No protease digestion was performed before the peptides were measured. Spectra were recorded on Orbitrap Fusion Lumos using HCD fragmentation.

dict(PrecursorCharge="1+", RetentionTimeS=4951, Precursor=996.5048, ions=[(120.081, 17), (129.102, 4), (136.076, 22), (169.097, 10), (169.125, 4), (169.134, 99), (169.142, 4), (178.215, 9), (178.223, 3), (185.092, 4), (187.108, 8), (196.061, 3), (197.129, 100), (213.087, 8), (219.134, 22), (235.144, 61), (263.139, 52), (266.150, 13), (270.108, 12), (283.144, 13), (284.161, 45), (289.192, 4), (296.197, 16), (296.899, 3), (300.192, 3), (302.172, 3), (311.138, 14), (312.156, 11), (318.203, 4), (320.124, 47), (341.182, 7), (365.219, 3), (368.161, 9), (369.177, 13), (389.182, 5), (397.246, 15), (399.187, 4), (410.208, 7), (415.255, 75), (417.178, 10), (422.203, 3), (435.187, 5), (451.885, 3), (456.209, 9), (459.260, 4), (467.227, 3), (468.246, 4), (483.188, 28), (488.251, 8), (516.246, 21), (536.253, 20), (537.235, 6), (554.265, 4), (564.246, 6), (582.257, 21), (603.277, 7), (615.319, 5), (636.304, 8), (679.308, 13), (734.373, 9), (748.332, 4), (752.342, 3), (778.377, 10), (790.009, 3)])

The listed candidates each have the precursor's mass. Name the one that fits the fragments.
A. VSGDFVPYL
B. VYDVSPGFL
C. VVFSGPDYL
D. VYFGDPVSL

D
A count of matched b and y ions gives 1 for A, 2 for B, 0 for C and 10 for D.

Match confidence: 99%
Annotation:
120.081 → immonium F
136.076 → immonium Y
219.134 → y2
235.144 → a2
263.139 → b2
266.150 → internal PVS-H2O
270.108 → internal GDP
284.161 → internal PVS
300.192 → y3-H2O
312.156 → internal DPV
318.203 → y3
320.124 → internal FGD
368.161 → internal YFG
369.177 → internal GDPV
397.246 → y4-H2O
399.187 → internal DPVS
410.208 → b3
415.255 → y4
417.178 → internal FGDP
467.227 → b4
483.188 → internal YFGD
554.265 → a5
564.246 → b5-H2O
582.257 → b5
679.308 → b6
734.373 → y7
778.377 → b7